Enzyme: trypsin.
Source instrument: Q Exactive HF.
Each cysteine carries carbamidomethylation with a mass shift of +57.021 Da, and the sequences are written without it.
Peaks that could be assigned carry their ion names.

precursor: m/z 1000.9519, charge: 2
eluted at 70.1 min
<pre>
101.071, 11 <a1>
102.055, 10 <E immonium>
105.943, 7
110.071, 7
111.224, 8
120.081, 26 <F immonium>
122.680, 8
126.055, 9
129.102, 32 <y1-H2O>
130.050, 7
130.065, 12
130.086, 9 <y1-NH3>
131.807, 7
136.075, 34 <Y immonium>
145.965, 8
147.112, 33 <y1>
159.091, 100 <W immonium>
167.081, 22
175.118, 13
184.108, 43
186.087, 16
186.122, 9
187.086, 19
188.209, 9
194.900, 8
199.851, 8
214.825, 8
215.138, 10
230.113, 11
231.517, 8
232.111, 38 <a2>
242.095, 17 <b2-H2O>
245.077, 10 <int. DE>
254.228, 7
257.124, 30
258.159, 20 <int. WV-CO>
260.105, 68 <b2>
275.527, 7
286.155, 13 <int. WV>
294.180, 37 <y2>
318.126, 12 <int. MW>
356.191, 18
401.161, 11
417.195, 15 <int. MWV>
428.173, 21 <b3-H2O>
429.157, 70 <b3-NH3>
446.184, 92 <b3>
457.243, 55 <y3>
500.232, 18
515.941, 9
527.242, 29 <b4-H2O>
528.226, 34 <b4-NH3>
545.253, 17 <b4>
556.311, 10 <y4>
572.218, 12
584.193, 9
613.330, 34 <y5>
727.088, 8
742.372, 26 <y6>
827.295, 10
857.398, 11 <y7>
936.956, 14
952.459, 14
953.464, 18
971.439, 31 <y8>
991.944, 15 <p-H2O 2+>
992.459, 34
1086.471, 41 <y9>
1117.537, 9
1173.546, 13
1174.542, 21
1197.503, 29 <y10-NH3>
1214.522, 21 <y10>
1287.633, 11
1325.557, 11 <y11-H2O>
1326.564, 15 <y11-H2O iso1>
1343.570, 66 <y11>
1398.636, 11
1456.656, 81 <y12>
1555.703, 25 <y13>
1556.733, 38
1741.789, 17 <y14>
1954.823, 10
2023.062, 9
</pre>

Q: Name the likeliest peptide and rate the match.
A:
1. QMWVLEQDNDEGVYFK (prob. 0.99)

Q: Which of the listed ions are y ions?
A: y1, y2, y3, y4, y5, y6, y7, y8, y9, y10, y11, y12, y13 and y14.